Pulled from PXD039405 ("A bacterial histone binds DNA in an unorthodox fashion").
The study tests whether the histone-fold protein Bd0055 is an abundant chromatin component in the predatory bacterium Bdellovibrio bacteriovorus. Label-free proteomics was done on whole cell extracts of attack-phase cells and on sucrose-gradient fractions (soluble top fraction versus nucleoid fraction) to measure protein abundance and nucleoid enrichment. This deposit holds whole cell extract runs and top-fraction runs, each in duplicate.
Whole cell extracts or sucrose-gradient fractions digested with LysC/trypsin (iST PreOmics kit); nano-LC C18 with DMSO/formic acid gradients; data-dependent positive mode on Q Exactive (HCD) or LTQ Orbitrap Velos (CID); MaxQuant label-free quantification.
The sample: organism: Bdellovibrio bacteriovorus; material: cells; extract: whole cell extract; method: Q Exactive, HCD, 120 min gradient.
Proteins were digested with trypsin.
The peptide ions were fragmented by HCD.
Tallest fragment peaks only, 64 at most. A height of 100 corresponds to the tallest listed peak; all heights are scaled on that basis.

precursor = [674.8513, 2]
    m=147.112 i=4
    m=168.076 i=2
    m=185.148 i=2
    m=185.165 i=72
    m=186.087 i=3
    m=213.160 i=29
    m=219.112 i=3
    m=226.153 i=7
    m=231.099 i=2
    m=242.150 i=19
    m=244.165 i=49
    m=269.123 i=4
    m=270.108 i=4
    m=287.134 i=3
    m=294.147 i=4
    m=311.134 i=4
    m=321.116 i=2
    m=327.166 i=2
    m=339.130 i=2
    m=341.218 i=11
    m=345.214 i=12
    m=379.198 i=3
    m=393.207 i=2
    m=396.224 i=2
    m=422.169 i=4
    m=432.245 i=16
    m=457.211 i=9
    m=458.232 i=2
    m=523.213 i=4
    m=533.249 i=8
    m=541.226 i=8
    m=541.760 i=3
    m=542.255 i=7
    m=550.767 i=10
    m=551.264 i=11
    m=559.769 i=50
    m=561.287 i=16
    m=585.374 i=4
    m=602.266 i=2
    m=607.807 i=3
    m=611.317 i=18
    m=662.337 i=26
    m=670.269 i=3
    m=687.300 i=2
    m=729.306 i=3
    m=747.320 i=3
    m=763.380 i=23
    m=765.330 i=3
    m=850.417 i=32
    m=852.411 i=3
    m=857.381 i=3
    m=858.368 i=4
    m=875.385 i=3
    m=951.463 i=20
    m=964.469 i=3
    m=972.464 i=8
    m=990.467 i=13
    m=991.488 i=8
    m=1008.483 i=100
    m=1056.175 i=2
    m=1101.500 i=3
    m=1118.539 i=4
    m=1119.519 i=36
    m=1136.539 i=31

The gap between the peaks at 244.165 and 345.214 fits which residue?
Difference 101.049, in line with threonine (T) (residue mass 101.048).

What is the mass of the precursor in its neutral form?
1347.688 Da [(m/z − 1.00728) × 2].

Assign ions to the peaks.
147.112 [y1 +K], 244.165 [y2 +P], 345.214 [y3 +T], 432.245 [y4 +S], 561.287 [y5 +E], 662.337 [y6 +T], 763.380 [y7 +T], 850.417 [y8 +S], 951.463 [y9 +T], 1008.483 [y10 +G], 1136.539 [y11 +Q], 213.160 [b2 +VL], 341.218 [b3 +Q], 226.153 [y2-H2O], 990.467 [y10-H2O], 1118.539 [y11-H2O], 1119.519 [y11-NH3], 559.769 [y11-H2O^2+], 185.165 [a2], 186.087 [internal QG], 231.099 [internal TE], 242.150 [internal LQ], 269.123 [internal QGT-H2O], 287.134 [internal QGT]

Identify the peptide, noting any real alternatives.
VLQGTSTTESTPK - 99%

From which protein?
Porin (Bd0574, Q6MQA4, Bdellovibrio bacteriovorus), residues 28 to 40.

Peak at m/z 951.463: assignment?
The ion at m/z 951.463 is y9, corresponding to the last 9 residues (TSTTESTPK), charge 1+.